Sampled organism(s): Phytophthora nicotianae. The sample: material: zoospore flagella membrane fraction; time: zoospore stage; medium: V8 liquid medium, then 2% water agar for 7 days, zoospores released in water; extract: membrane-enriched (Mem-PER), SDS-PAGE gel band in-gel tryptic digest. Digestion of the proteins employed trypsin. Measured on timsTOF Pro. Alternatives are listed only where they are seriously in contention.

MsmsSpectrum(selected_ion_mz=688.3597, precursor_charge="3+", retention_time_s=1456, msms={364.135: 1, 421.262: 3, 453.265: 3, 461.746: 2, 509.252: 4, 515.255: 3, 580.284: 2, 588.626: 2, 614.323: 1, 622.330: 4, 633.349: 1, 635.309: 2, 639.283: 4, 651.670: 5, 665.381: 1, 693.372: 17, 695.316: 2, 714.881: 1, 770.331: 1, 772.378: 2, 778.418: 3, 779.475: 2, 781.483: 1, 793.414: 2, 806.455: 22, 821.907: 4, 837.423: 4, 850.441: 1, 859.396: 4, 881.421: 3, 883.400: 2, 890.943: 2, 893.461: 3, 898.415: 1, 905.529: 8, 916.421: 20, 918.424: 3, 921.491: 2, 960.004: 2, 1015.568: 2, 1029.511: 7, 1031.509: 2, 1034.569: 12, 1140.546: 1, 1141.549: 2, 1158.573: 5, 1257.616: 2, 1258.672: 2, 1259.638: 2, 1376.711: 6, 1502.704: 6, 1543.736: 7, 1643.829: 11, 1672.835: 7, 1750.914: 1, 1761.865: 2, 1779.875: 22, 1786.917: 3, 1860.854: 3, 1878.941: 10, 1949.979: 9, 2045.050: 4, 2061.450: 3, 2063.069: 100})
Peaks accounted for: 635.31 [y5], 772.38 [y6 +H], 859.40 [y7 +S], 916.42 [y8 +G], 1029.51 [y9 +I], 515.26 [y9++], 1257.62 [y11 +VE], 821.91 [y16++], 1779.88 [y17 +H], 1878.94 [y18 +V], 1949.98 [y19 +A], 421.26 [b4], 622.33 [b7 +SGG], 693.37 [b8 +A], 806.46 [b9 +I], 905.53 [b10 +V], 453.27 [b10++], 1034.57 [b11 +E], 714.88 [b15++], 1672.84 [b17 +DE], 893.46 [b18++ +L], 898.42 [y8-H2O], 1140.55 [y10-H2O], 1761.87 [y17-H2O], 881.42 [y17-H2O++], 2063.07 [prec]
Proposed sequence: IAVHSGGAIVEIGSHDELMK 99%
Modifications: none | Chemical formula: C89H147N25O29S | Theoretical neutral mass: 2062.0517 Da | Error: +2.7 ppm | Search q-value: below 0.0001 | Observed mass: 2062.057 Da